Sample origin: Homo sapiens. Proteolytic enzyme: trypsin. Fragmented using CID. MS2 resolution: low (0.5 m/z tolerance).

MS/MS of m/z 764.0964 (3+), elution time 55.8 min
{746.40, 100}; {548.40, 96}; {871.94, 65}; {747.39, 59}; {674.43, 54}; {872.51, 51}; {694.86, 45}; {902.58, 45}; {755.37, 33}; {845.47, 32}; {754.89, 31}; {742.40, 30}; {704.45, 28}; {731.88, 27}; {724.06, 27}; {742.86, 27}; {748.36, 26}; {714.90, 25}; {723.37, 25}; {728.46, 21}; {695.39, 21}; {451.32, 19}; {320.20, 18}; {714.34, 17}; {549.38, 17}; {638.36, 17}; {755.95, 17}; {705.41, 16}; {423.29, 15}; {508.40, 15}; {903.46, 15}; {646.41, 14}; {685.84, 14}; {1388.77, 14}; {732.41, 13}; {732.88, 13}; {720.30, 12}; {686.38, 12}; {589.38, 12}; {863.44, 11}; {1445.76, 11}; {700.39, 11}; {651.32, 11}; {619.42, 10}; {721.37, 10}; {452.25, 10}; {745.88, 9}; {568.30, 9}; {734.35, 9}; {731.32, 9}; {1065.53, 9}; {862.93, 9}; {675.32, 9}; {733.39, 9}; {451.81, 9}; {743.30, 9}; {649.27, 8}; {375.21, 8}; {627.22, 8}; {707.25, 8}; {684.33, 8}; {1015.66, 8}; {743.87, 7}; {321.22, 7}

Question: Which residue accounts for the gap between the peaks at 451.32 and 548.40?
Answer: Between the peaks lies a gap of 97.08, matching proline (P), for which the residue mass is 97.05.

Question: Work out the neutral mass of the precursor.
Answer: Evaluating 3 × (m/z − 1.00728) gives 2289.267 Da.

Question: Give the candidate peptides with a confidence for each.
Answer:
#1 TK[TMTpro]AEEPSDLIGPEAPK[TMTpro], probability 0.99

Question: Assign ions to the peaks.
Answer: 423.29 y5++ or b5-H2O++ | 451.32 y1 | 451.81 y6++ | 508.40 y7++ | 548.40 y2 | 549.38 y2 isotope | 619.42 y3 | 638.36 b9++ | 685.84 b10-H2O++ | 694.86 b10++ | 714.34 y11++ or b11-H2O++ | 723.37 b11++ | 734.35 b4 | 845.47 y5 | 862.93 b14-H2O++ | 863.44 b5 | 871.94 b14++ | 902.58 y6 | 903.46 y6 isotope | 1015.66 y7 | 1388.77 b10 | 1445.76 b11

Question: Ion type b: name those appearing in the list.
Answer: b4, b5, b9, b10, b11 and b14.